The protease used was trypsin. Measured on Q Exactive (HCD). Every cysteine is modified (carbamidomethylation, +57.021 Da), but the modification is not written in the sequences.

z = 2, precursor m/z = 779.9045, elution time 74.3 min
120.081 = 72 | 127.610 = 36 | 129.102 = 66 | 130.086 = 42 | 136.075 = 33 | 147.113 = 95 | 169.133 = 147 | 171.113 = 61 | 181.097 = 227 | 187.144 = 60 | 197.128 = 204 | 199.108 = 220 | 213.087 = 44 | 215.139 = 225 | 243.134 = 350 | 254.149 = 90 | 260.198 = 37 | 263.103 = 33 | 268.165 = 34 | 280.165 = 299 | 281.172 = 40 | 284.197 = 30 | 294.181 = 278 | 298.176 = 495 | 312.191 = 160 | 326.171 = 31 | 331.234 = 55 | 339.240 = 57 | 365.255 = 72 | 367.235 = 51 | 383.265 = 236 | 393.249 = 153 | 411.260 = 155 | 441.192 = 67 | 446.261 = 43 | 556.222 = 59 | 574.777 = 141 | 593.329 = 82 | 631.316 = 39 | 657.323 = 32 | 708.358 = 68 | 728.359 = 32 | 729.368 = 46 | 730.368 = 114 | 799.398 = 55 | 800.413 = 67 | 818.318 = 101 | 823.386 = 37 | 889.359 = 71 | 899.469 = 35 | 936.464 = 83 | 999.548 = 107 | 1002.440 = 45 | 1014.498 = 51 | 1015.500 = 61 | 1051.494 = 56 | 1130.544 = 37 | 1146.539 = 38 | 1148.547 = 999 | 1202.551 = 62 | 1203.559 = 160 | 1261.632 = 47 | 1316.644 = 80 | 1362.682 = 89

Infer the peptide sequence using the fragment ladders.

Precursor at m/z 779.9045 and 2+, hence neutral mass 1557.794 Da.

The y ladder begins at 19.018 (water plus a proton) and is read from the C-terminus:
y1 147.113: +128.095 = K
y2 260.198: +113.085 = L/I
y3 331.234: +71.036 = A
y4 446.261: +115.027 = D
y5 593.329: +147.068 = F
y6 708.358: +115.029 = D
y7 823.386: +115.028 = D
y8 936.464: +113.078 = L/I
y9 1051.494: +115.030 = D
y10 1148.547: +97.053 = P
y11 1261.632: +113.085 = L/I
y12 1362.682: +101.050 = T
MH+ - last y ion: 196.12 = perhaps P + V (order unknown)

b series, N-terminal residue first, counted from a proton (1.007):
b2 197.128: +196.121 = perhaps P + V (order unknown)
b3 298.176: +101.048 = T
b4 411.260: +113.084 = L/I

These steps get as far as (196.121 Da)TLPDLDDFDALK, leaving the gaps open. I and L are not distinguished.

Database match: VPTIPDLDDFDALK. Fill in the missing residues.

The gap of 196.121 is VP, calculated 196.121.
The peptide's calculated mass is 1557.793 Da.

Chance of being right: 99%
Labelled peaks:
* 147.113 = y1+
* 260.198 = y2+
* 331.234 = y3+
* 446.261 = y4+
* 593.329 = y5+
* 708.358 = y6+
* 823.386 = y7+
* 936.464 = y8+
* 1051.494 = y9+
* 1148.547 = y10+
* 574.777 = y10++
* 1261.632 = y11+
* 631.316 = y11++
* 1362.682 = y12+
* 730.368 = y13++
* 197.128 = b2+
* 298.176 = b3+
* 411.260 = b4+
* 129.102 = y1-H2O+
* 130.086 = y1-NH3+
* 1130.544 = y10-H2O+
* 280.165 = b3-H2O+
* 393.249 = b4-H2O+
* 169.133 = a2+
* 383.265 = a4+
* 171.113 = internal-PT-CO
* 181.097 = internal-PT-H2O
* 187.144 = internal-TI-CO
* 199.108 = internal-PT
* 213.087 = internal-PD
* 215.139 = internal-TI
* 263.103 = internal-DF
* 294.181 = internal-PTI-H2O
* 312.191 = internal-PTI
* 326.171 = internal-IPD
* 556.222 = internal-PDLDD
* 120.081 = imm(F)